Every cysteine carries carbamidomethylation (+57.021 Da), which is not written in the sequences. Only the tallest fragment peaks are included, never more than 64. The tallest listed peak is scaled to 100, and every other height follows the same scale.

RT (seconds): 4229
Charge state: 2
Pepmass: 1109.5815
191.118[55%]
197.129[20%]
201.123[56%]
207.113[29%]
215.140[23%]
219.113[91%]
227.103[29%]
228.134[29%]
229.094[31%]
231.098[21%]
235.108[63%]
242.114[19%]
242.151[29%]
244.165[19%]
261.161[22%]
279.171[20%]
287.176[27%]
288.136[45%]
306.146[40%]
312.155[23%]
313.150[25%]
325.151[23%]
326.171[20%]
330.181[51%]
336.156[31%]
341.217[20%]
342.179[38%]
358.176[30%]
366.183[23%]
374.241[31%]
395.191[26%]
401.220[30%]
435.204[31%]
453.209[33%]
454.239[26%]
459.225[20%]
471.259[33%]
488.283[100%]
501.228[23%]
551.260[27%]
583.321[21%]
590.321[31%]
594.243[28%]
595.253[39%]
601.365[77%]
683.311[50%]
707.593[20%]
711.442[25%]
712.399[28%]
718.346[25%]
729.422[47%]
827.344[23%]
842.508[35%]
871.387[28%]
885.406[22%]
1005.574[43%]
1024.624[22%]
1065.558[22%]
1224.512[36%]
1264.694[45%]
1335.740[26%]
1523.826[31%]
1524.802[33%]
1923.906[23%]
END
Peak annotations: [(374.241, "y3 +NLK"), (488.283, "y4 +N"), (601.365, "y5 +I"), (729.422, "y6 +Q"), (842.508, "y7 +L"), (1005.574, "y8 +Y"), (1264.694, "y11 +STA"), (1335.740, "y12 +A"), (1523.826, "y14 +TS"), (219.113, "b2 +FA"), (366.183, "b3 +F"), (453.209, "b4 +S"), (471.259, "y4-NH3"), (712.399, "y6-NH3"), (435.204, "b4-H2O"), (191.118, "a2"), (288.136, "int(AFS-H2O)"), (306.146, "int(AFS)"), (336.156, "int(TAY)"), (342.179, "int(INN)")]
Best candidate: FAFSLETSASTAYLQINNLK (fairly confident)
Chemical formula: C101H156N24O32
Theoretical neutral mass: 2217.1317 Da
Bonds covered: 12 of 19
Precursor neutral mass: 2217.148 Da
Order not fixed by the main ion series: F1-A2, L5-E6, T7-S8, S10-A12, N18-K20

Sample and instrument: Digest: trypsin. Spectra were acquired by HCD fragmentation; the instrument was Q Exactive.